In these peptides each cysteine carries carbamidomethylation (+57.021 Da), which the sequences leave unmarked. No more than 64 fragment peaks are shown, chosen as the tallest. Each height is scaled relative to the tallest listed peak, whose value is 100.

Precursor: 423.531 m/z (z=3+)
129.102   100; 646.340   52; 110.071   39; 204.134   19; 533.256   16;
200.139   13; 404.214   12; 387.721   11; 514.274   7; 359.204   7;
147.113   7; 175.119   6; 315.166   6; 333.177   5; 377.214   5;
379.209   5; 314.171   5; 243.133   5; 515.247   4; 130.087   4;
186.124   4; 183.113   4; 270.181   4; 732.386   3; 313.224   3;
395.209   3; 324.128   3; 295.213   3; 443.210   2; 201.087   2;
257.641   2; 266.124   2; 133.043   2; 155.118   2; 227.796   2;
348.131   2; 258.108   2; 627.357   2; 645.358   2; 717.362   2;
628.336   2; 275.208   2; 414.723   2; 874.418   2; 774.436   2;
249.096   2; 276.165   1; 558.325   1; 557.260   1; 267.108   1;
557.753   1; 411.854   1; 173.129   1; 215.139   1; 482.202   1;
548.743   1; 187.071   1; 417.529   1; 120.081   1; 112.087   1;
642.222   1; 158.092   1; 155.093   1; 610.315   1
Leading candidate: HQESCLHTTR (prob. 99%)
Molecular formula: C50H81N19O18S; Theoretical neutral mass: 1267.5728 Da; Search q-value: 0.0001; Neutral mass: 1267.571 Da
Fragment assignments: 110.071 -> immonium H, 514.274 -> y4, 359.204 -> y3-H2O, 175.119 -> y1, 377.214 -> y3, 257.641 -> y4++, 266.124 -> b2, 133.043 -> immonium C(cam), 627.357 -> y5, 874.418 -> y7, 249.096 -> b2-NH3, 276.165 -> y2, 557.260 -> y9-H2O++, 557.753 -> y9-NH3++, 482.202 -> b4, 417.529 -> parent-H2O+++, 112.087 -> immonium R-NH3, 642.222 -> b5, 158.092 -> y1-NH3

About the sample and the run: Organism: Mus musculus. enzyme=trypsin. Tandem mass spectra were obtained on Orbitrap Exploris 480 by means of HCD fragmentation.